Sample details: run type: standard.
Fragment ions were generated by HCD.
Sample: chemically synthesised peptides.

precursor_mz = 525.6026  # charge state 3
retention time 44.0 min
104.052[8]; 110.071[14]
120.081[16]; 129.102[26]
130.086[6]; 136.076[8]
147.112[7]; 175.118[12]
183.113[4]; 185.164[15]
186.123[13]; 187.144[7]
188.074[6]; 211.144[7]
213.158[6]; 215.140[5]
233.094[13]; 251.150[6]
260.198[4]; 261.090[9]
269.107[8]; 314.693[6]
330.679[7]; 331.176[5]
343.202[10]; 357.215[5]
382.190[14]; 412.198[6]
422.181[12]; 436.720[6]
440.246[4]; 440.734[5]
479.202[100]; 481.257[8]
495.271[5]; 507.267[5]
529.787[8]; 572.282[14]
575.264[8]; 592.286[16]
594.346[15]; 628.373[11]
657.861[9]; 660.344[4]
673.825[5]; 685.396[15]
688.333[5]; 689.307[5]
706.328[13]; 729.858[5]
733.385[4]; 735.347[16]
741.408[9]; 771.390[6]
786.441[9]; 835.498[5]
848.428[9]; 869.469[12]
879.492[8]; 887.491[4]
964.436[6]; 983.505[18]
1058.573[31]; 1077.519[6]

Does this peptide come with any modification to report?
Yes. The peptide carries the following: carbamidomethylation on C12.

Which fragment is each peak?
ion	m/z
imm. M	104.052
imm. H	110.071
imm. F	120.081
y1	175.118
a2	185.164
b2	213.158
internal-HI	251.150
internal-MH	269.107
internal-LMH	382.190
y3	422.181
y4	479.202
b4	481.257
internal-LMHI	495.271
y5-NH3	575.264
y5	592.286
b5	594.346
y6-NH3	689.307
y6	706.328
y12-NH3(2+)	729.858
b6	741.408
b7	869.469
y8-NH3	964.436
b8	983.505
y9-NH3	1077.519

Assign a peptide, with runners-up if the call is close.
VLMHIFQNLGSC[Carbamidomethyl]R 99%

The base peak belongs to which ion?
m/z 479.202: y4, the last 4 residues (GSCR), charge 1+.